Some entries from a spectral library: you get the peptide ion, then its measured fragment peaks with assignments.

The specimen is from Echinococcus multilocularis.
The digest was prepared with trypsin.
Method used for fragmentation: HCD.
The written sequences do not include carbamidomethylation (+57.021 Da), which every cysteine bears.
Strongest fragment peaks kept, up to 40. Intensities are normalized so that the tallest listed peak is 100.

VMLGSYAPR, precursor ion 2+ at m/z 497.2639
894.447/7% <y8>
763.409/47% <y7>
650.325/45% <y6>
593.303/8% <y5>
506.265/9%
305.161/5%
302.642/16%
272.171/9% <y2>
255.145/19% <y2-NH3>
231.116/25% <b2>
217.137/13%
213.160/5%
205.098/6%
203.121/65% <a2>
201.123/5%
187.107/7%
185.165/11%
175.119/24% <y1>
171.113/7% <internal LG>
167.082/6%
159.113/41%
158.093/6% <y1-NH3>
155.118/58%
147.113/16%
143.118/16% <internal LG-CO>
136.076/35% <imm(Y)>
130.086/10%
129.103/34%
120.081/57%
114.091/7%
110.072/25%
104.053/26% <imm(M)>
102.055/6%
101.071/6%
87.056/11%
86.097/100% <imm(L/I)>
84.081/23%
84.045/11%
72.082/75% <imm(V)>
70.066/32% <imm(P)>
ID confidence: high, 99%